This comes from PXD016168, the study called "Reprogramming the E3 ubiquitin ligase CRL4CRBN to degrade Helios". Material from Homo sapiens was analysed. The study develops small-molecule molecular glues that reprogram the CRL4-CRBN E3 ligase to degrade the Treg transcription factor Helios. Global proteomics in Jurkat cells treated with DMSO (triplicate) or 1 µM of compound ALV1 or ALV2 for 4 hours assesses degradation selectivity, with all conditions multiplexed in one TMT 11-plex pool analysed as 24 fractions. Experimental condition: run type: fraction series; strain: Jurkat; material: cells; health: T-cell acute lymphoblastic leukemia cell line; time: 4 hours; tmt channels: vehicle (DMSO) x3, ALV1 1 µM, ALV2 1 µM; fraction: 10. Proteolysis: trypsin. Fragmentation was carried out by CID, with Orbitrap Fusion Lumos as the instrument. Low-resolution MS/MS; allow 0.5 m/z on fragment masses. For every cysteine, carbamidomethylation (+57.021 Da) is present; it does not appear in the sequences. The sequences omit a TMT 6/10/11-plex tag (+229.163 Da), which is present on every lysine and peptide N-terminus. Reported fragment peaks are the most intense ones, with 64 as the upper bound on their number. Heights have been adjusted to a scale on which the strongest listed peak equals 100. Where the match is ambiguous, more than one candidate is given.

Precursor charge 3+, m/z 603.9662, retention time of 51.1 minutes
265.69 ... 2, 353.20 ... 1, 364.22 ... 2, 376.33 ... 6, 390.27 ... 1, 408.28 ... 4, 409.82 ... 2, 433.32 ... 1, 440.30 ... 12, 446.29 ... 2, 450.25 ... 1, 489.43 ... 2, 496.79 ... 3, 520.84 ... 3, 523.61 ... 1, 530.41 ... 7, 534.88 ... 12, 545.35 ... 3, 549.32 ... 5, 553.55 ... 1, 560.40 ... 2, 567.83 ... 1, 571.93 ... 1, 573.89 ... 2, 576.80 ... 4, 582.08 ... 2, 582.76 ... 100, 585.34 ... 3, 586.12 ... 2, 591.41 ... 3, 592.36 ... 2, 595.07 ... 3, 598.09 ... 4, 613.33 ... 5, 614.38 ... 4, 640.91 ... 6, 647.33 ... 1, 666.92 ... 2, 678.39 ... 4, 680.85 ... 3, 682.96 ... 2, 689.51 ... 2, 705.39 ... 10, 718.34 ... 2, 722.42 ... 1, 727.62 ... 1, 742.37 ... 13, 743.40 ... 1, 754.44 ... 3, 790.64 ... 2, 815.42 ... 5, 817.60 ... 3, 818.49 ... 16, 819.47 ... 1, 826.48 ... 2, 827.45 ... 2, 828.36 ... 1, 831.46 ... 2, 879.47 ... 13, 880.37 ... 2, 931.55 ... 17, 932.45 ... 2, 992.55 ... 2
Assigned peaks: 440.30 = y6^2 | 446.29 = b2 | 496.79 = y7^2 | 534.88 = b7^2 | 545.35 = b3 | 613.33 = y4 | 680.85 = b9^2 | 705.39 = b4 | 742.37 = y5 | 743.40 = y5 M+1 | 754.44 = b10^2 | 818.49 = b5 | 819.47 = b5 M+1 | 879.47 = y6 | 880.37 = y6 M+1 | 931.55 = b6 | 932.45 = b6 M+1 | 992.55 = y7
Peptide candidates:
#1 SEVCILHEYM(+15.99)QR 0.99
PTMs: oxidation on M10
Chemical formula: C74[13C]4H125N20[15N]O24S2
Mass error: +0.8 ppm
Neutral mass: 1808.877 Da
Order taken from the database: S1-E2, Q11-R12